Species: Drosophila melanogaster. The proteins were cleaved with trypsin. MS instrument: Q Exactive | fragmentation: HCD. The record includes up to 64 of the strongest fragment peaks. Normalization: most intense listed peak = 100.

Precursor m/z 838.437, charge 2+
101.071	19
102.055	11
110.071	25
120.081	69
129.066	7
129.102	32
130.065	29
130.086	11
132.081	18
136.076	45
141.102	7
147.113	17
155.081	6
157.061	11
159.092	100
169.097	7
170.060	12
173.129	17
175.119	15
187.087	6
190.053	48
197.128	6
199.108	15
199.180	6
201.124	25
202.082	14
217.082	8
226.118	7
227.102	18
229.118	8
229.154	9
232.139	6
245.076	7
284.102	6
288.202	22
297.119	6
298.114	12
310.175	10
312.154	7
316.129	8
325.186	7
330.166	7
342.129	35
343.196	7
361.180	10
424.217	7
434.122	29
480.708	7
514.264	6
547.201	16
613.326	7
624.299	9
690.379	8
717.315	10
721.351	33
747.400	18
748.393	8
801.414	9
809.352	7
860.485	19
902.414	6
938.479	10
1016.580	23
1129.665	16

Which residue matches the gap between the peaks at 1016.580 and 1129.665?
A residue mass of 113.084, that of leucine or isoleucine (L/I), matches the observed gap of 113.085.

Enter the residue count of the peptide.
Its length is 15 residues.

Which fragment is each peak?
190.053 (b1), 434.122 (b3), 1016.580 (y10), 288.202 (y2), 860.485 (y8), 747.400 (y7), 547.201 (b4), 1129.665 (y11), 175.119 (y1), 102.055 (imm(E)), 717.315 (b6), 690.379 (y6)

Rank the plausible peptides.
[Acetyl]-M[Oxidation]EDILGVLGSLSDLR
Estimated probability: 90%

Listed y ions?
y1, y2, y6, y7, y8, y10 and y11.

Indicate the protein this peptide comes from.
RE52507p (Incenp, Q8IGP7), residues 27 to 41.